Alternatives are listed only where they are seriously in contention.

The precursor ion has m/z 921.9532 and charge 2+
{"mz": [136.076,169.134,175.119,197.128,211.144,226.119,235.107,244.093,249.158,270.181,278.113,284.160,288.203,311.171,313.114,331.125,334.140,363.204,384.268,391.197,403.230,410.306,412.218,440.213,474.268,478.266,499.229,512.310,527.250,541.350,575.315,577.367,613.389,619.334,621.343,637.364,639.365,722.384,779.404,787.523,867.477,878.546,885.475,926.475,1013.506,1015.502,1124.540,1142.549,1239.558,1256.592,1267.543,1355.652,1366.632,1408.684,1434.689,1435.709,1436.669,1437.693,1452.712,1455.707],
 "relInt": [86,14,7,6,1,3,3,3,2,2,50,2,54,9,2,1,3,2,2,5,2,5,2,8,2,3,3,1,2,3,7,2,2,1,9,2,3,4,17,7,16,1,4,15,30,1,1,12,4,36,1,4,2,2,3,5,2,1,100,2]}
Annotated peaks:
y13: 1452.712
imm. Y: 136.076
y2: 288.203
b2: 278.113
y11: 1256.592
y9: 1013.506
y7: 779.404
y8: 926.475
internal PV-CO: 169.134
y10: 1142.549
internal PVN: 311.171
internal PVNE: 440.213
y5: 575.315
y1: 175.119
internal PV: 197.128
b3: 391.197
y11-NH3: 1239.558
y12: 1355.652
y6: 722.384
internal NE: 244.093
y13-H2O: 1434.689
internal SF: 235.107
internal PVNES: 527.250
y3: 403.230
y4: 474.268
a3: 363.204
internal NES-H2O: 313.114
y10-H2O: 1124.540
internal NES: 331.125
internal LP: 211.144
Candidate: [Carbamyl]-AYLPVNESFGFTADLR (0.85)
Mods: carbamylation on the N-terminus
Calculated monoisotopic mass: 1841.8948 Da
Error: -1.6 ppm
Intensity explained: 84%
Source protein: Elongation factor 2 (Eef2, P58252)
Organism: Mus musculus
Precursor neutral mass: 1841.892 Da
Order not fixed by the main ion series: A1-Y2

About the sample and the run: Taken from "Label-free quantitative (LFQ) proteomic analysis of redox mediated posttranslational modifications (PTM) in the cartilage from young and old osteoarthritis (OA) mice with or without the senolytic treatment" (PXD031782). The sample analysed here came from Mus musculus. Sample conditions: strain: C57BL/6; material: knee joint cartilage; health: osteoarthritis (anterior cruciate ligament transection). Cleaved with trypsin. Spectrometer: Q Exactive HF.